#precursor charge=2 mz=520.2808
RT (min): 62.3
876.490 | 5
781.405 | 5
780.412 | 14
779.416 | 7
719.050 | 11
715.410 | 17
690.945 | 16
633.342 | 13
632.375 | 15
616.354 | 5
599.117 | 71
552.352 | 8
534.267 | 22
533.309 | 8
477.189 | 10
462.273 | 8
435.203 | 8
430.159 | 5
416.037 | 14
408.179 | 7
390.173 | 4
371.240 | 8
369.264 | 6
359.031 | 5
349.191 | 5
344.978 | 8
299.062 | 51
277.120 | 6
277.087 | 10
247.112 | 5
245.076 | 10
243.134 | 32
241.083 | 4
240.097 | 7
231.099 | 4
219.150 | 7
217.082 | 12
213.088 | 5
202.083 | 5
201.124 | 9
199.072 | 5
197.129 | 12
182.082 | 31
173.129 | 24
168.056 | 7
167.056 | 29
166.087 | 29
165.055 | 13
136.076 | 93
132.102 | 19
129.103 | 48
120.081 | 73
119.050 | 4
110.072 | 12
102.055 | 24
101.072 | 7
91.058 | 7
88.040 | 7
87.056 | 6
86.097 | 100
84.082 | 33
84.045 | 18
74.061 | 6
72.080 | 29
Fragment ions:
86.10: imm L/I
136.08: imm Y
84.08: imm K-NH3
243.13: y2-H2O
72.08: imm V
102.06: imm E
132.10: y1
84.05: imm E-H2O
632.38: b6
462.27: b4
533.31: b5
408.18: y3
779.42: b7
349.19: b3
876.49: y8
390.17: y3-H2O
Sequences that fit:
* YGKIAVM[+15.9949]EL: 99%
Formula: C47H78N10O14S | Calculated mass: 1038.5420 Da | Matched intensity: 37% | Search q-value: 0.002 | Source protein: DNA damage-binding protein 1 (DDB1, Q16531) | Protein positions: 58-66 | Taxon: Homo sapiens

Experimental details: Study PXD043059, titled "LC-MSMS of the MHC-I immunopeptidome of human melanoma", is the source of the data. The sample is from Homo sapiens. Recorded for this sample: extract: MHC class I immunoprecipitated peptides. These are peptides measured without any protease digest. Mass spectrometer used: orbitrap.